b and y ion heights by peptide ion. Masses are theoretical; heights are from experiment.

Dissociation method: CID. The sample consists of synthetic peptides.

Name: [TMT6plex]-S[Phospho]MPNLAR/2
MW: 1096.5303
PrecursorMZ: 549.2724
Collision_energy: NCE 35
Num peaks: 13
175.119 31 y1+
246.156 10 y2+
285.672 1 y5++
359.240 10 y3+
397.169 48 b1+
473.283 9 y4+
528.209 21 b2+
570.336 100 y5+
625.262 2 b3+
701.376 97 y6+
739.305 21 b4+
852.389 21 b5+
923.426 36 b6+

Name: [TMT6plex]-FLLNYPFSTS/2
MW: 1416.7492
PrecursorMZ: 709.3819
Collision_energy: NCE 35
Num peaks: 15
207.098 1 y2+
294.130 3 y3+
377.239 3 b1+
441.198 4 y4+
490.323 8 b2+
538.251 62 y5+
603.407 11 b3+
717.450 13 b4+
815.357 7 y7+
880.513 100 b5+
928.441 3 y8+
977.566 1 b6+
1041.525 1 y9+
1124.634 24 b7+
1211.666 11 b8+

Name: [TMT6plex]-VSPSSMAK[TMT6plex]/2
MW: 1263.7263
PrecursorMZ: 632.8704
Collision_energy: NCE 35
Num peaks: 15
329.239 32 b1+
376.276 16 y1+
416.271 56 b2+
425.239 2 y6++
447.313 12 y2+
468.755 1 y7++
578.353 9 y3+
600.355 9 b4+
665.385 12 y4+
687.387 6 b5+
752.417 6 y5+
818.428 7 b6+
849.470 100 y6+
889.465 7 b7+
936.502 39 y7+

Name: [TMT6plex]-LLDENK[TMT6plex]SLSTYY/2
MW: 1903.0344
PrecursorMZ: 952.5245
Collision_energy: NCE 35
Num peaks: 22
343.254 17 b1+
345.145 1 y2+
456.338 14 b2+
571.365 100 b3+
586.358 19 b6++
629.874 33 b7++
686.416 58 b8++
700.408 17 b4+
729.932 52 b9++
780.456 75 b10++
814.451 10 b5+
861.988 100 b11++
1090.598 9 y7+
1171.709 9 b6+
1204.641 25 y8+
1258.741 4 b7+
1333.684 82 y9+
1371.825 6 b8+
1448.711 21 y10+
1458.857 4 b9+
1559.905 1 b10+
1561.795 23 y11+

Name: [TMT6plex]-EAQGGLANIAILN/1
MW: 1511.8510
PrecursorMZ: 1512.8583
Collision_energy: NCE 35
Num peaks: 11
430.250 1 b2+
558.308 7 b3+
615.330 6 b4+
672.351 11 b5+
785.435 24 b6+
856.473 27 b7+
970.516 55 b8+
1083.600 74 b9+
1154.637 86 b10+
1267.721 100 b11+
1380.805 81 b12+

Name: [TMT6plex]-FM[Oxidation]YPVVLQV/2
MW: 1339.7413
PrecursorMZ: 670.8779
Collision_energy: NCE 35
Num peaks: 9
246.145 14 y2+
359.229 16 y3+
458.297 9 y4+
557.366 3 y5+
654.419 9 y6+
687.337 10 b3+
883.459 34 b5+
982.527 100 b6+
1095.611 43 b7+